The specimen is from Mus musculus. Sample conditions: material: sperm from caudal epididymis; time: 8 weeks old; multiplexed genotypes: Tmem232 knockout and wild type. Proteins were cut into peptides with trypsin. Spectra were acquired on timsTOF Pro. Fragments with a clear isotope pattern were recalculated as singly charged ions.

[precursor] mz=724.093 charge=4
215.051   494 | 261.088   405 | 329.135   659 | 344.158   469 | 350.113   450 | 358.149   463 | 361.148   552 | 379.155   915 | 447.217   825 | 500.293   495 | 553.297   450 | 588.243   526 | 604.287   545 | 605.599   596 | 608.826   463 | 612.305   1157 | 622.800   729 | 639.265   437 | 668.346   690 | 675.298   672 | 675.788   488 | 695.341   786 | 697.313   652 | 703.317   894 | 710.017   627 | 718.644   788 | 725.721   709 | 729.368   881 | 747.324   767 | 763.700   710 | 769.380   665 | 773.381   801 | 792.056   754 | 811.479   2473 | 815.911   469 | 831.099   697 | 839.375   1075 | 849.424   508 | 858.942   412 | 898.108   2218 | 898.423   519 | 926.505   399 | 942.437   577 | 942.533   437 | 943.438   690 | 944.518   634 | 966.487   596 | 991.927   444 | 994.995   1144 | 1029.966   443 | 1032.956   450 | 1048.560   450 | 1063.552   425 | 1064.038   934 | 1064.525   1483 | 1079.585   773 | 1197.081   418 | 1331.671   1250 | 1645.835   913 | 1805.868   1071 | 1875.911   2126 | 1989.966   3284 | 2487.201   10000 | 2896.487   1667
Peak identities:
* 811.479 = y7
* 942.533 = y8
* 1079.585 = y9
* 608.826 = y10²⁺
* 1331.671 = y11
* 773.381 = y13²⁺
* 1875.911 = y16
* 994.995 = y17²⁺
* 763.700 = y19³⁺
* 2487.201 = y21
* 839.375 = b15²⁺
* 605.599 = b16³⁺
* 1032.956 = b18-H2O²⁺
Proposed peptide: SDGFPTYHLAC[+57.0215]VVDDHHMSISHVLR
Reliability: probable
Modifications: carbamidomethylation on C11 | Calculated monoisotopic mass: 2892.3436 Da | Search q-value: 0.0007 | Stretches of unproven order: S1-F4, P5-T6, Y7-H8, A10-V12, V13-D14, S19-R25